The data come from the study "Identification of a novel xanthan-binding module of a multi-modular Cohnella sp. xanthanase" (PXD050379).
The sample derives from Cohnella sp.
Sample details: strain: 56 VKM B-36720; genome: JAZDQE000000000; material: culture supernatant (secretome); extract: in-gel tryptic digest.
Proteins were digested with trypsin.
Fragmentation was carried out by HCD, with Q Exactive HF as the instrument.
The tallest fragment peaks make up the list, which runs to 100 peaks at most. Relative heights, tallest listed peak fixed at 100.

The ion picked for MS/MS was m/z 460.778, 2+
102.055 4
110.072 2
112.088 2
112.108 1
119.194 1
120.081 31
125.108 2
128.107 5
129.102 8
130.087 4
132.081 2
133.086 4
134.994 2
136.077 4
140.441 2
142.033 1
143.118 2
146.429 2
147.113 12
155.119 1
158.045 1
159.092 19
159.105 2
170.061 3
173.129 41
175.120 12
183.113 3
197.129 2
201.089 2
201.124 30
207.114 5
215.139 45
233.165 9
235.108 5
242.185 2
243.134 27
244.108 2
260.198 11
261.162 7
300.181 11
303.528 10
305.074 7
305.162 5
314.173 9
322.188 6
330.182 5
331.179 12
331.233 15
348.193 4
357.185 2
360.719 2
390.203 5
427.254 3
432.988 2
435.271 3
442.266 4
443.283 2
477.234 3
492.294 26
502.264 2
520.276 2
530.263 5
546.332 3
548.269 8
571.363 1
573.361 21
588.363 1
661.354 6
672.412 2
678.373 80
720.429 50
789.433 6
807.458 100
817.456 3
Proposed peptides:
1. ISFAEILK [confident]
Mods: none | Theoretical neutral mass: 919.5379 Da | Explained intensity: 60% | Bond coverage: 6 of 7 | From protein: S-layer family protein (DFP98_11051, A0A3D9JS13) | Position in protein: 482-489 | Neutral mass: 919.541 Da
What each peak is: imm E at 102.055; imm F at 120.081; y1-H2O at 129.102; y1-NH3 at 130.087; y1 at 147.113; a2 at 173.129; b2-H2O at 183.113; int AE at 201.089; b2 at 201.124; int SF-CO at 207.114; int EI-CO at 215.139; int SF at 235.108; y2-H2O at 242.185; int EI at 243.134; y2 at 260.198; int AEI at 314.173; b3-H2O at 330.182; b3 at 348.193; y6^2 at 360.719; int AEIL at 427.254; a5 at 520.276; b5-H2O at 530.263; b5 at 548.269; y5 at 573.361; b6 at 661.354; y6 at 720.429; y7 at 807.458